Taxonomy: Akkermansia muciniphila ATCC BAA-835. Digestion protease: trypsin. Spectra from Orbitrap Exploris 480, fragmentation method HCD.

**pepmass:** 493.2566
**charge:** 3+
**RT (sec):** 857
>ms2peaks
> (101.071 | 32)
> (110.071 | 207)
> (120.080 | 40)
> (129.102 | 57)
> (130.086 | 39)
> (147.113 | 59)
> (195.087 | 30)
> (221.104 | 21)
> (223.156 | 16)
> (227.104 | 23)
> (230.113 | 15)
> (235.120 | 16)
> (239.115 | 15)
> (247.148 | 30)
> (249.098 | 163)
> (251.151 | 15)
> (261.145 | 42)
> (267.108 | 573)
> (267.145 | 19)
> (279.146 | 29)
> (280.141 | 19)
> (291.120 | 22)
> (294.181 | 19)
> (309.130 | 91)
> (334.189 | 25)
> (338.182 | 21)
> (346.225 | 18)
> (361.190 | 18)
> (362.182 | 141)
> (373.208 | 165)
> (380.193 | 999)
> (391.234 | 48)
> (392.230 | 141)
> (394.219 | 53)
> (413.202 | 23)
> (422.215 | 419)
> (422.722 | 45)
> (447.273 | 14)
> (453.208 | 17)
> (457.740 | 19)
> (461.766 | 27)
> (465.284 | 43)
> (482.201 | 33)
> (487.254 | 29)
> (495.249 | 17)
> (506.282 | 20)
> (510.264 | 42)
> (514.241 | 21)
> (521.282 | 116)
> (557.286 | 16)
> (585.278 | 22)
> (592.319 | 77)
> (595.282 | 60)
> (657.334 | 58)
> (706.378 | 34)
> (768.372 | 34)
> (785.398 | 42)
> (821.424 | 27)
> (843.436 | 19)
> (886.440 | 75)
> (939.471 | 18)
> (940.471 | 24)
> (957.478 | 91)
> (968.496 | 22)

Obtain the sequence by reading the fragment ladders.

The precursor has m/z 493.2566 and charge 3+, which gives a neutral mass of 1476.748 Da.

In the y series, reading runs from the C-terminus and begins at water plus a proton (19.018):
y1 147.113: +128.095 = K
y3 373.208: +226.095 = perhaps E + P (order unknown)
y4 510.264: +137.056 = H
y5 657.334: +147.070 = F
y6 785.398: +128.064 = Q
y7 886.440: +101.042 = T
y8 957.478: +71.038 = A
From the last y ion to the whole peptide (MH+): 520.28 = unidentified residues

b series from the N-terminal end, starting value H+ (1.007):
b2 195.087: +194.080 = perhaps G + H (order unknown)
b3 309.130: +114.043 = N
b4 422.215: +113.085 = L/I
b5 521.282: +99.067 = V
b6 592.319: +71.037 = A
b8 821.424: +229.105 = perhaps Q + T (order unknown)
b9 968.496: +147.072 = F

These singly charged ions give only part of the sequence: <194.080>NLVATQFH<226.095>K. Leu and Ile weigh the same, so both are written L.

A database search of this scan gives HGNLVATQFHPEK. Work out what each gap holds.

The gap of 194.080 is HG, calculated 194.080.
The gap of 226.095 is PE, calculated 226.095.
Its calculated mass is 1476.747 Da, and the precursor gives 1476.748.

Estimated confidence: high
Fragment assignments: 101.071: Imm-Q, 110.071: Imm-H, 120.080: Imm-F, 129.102: y1-H2O, 130.086: y1-NH3, 147.113: y1, 195.087: b2, 261.145: b5++, 291.120: b3-H2O, 309.130: b3, 338.182: b7-H2O++, 373.208: y3, 394.219: a4, 422.215: b4, 487.254: prec-H2O+++, 510.264: y4, 514.241: int. TQFH, 521.282: b5, 592.319: b6, 657.334: y5, 768.372: y6-NH3, 785.398: y6, 821.424: b8, 886.440: y7, 939.471: y8-H2O, 957.478: y8, 968.496: b9
Probable co-eluting peptide: AAHSDIPFK (2+, m/z 493.26): 280.141: b3, 294.181: y2, 391.234: y3, 482.201: b5, 595.282: b6, 706.378: y6, 843.436: y7